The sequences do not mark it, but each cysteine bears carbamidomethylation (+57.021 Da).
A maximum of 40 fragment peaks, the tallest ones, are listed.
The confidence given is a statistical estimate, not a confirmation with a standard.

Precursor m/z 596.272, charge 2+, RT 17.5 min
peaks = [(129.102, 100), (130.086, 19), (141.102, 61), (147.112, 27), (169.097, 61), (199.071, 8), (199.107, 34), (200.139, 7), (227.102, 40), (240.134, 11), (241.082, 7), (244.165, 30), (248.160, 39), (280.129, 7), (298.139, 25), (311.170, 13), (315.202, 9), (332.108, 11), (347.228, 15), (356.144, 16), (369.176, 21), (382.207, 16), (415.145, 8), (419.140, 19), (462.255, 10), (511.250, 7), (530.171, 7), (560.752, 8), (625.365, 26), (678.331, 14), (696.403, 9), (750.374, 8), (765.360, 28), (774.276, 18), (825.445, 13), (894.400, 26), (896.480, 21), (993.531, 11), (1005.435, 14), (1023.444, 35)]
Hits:
- APEESSEDVTK | 0.99
Intensity explained: 71%; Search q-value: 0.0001; From protein: DDB1- and CUL4-associated factor 6 (DCAF6, Q58WW2); Position in protein: 539-549; Organism: Homo sapiens; Measured neutral mass: 1190.529 Da; Order taken from the database: S6-E7
Fragment matches:
y1-18	129.102
y1-17	130.086
a2	141.102
y1	147.112
b2	169.097
internal PE-28	199.107
internal PE	227.102
y2	248.160
b3-18	280.129
b3	298.139
internal SED	332.108
y3	347.228
internal PEE	356.144
internal SSED	419.140
y4	462.255
y10^2	560.752
y6	678.331
y7	765.360
y8	894.400
y9-18	1005.435
y9	1023.444
Probably mixed in: AKPAEAPAAAAPK, charge 2, m/z 596.84; its peaks: b2 200.139, y2 244.165, y3 315.202, y7 625.365, y8 696.403, y9 825.445, y10 896.480, y11 993.531

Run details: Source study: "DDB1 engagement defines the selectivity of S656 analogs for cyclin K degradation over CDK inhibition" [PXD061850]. Source species: Homo sapiens. The sample: strain: OCI-AML5; material: cells. The digestion used trypsin. Run on Q Exactive HF, fragmented with HCD.